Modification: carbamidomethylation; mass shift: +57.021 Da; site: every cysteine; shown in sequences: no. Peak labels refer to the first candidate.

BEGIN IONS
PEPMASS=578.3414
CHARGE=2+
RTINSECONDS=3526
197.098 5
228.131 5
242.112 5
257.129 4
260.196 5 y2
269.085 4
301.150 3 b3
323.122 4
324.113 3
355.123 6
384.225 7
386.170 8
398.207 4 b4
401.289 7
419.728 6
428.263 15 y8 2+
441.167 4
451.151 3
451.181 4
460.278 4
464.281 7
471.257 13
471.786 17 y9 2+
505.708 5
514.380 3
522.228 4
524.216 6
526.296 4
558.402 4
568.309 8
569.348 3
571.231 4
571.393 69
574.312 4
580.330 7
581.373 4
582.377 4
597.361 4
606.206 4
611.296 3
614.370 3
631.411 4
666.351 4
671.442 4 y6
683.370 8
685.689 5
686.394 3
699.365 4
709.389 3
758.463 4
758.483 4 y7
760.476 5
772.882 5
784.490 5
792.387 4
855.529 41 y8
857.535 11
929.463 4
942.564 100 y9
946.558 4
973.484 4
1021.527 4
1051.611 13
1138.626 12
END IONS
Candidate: NVSPSNIIALK - 99%
Elemental formula: C51H90N14O16; Precursor error: +2.0 ppm; Bonds covered: 5 of 10; Measured neutral mass: 1154.668 Da; Residues the ladder does not order: N1-V2, N6-A9, L10-K11

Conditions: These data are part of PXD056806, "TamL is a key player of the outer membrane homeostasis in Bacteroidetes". Derived from Flavobacterium johnsoniae. Digestion: trypsin. Mass spectrometer used: timsTOF Pro.